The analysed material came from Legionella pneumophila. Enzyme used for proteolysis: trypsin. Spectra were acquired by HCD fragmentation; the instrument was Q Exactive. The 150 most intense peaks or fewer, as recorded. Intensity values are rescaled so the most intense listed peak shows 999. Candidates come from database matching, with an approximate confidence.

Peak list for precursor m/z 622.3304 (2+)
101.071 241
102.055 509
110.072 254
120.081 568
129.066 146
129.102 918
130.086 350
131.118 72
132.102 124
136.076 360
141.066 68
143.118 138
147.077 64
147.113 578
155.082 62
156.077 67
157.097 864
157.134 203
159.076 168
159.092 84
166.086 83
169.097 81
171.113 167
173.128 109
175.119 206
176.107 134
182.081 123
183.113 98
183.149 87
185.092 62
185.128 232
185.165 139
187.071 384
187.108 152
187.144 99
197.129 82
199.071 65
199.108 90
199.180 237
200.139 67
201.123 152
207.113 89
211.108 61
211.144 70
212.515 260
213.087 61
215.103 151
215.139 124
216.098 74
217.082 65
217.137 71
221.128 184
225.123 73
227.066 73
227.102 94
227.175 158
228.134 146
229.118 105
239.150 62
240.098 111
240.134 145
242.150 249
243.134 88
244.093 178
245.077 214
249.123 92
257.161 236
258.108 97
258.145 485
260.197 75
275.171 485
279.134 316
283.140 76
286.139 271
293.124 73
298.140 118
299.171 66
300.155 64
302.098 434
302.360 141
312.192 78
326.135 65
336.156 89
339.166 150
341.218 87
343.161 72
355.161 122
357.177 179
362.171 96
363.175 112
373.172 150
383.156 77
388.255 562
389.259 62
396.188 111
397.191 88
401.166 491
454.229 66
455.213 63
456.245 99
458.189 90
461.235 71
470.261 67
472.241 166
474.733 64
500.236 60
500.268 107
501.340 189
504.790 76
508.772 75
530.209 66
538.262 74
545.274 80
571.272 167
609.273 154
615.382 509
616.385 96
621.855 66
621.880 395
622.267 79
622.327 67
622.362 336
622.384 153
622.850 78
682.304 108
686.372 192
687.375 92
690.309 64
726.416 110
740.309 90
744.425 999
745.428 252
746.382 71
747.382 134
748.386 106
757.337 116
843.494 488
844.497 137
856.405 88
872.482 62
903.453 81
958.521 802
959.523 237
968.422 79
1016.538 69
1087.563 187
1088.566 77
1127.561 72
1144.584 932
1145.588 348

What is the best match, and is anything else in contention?
VGEDVENIIQK
Estimated confidence: 0.99

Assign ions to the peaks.
y(6) = 744.425 | y(10) = 1144.584 | a(2) = 129.102 | b(2) = 157.097 | y(8) = 958.521 | y(1) = 147.113 | y(3) = 388.255 | y(5) = 615.382 | imm E = 102.055 | b(4) = 401.166 | y(7) = 843.494 | a(3) = 258.145 | y(2) = 275.171 | GED internal = 302.098 | GE internal = 187.071 | y(1)-NH3 = 130.086 | y(10) isotope = 1145.588 | b(3) = 286.139 | y(6) isotope = 745.428 | IQ internal = 242.150 | imm Q = 101.071 | y(8) isotope = 959.523 | II-CO internal = 199.180 | y(2)-H2O = 257.161 | ED internal = 245.077 | y(4) = 501.340 | y(9) = 1087.563 | ENI internal = 357.177 | EN internal = 244.093 | GE-CO internal = 159.076 | a(5) = 472.241 | II internal = 227.175 | DV-CO internal = 187.108 | VE-CO internal = 201.123 | DV internal = 215.103 | ENI-H2O internal = 339.166 | a(4) = 373.172 | NI internal = 228.134 | y(7) isotope = 844.497 | y(6)-H2O = 726.416 | VE internal = 229.118 | VENI internal = 456.245 | y(5) isotope = 616.385 | DVEN internal = 458.189 | b(8) = 856.405 | NII internal = 341.218 | y(9) isotope = 1088.566 | b(4)-H2O = 383.156 | EN-CO internal = 216.098 | ED-H2O internal = 227.066 | y(10)-NH3 = 1127.561 | VEN internal = 343.161 | ENII internal = 470.261 | NI-CO internal = 200.139 | prec++ = 622.327 | ED-CO internal = 217.082 | y(3) isotope = 389.259 | VE-H2O internal = 211.108 | b(5) = 500.236

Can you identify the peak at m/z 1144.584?
It is y(10) at m/z 1144.584: the last 10 residues (GEDVENIIQK), charge 1+.

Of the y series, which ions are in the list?
y1, y2, y3, y4, y5, y6, y7, y8, y9 and y10.

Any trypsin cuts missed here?
Zero missed sites.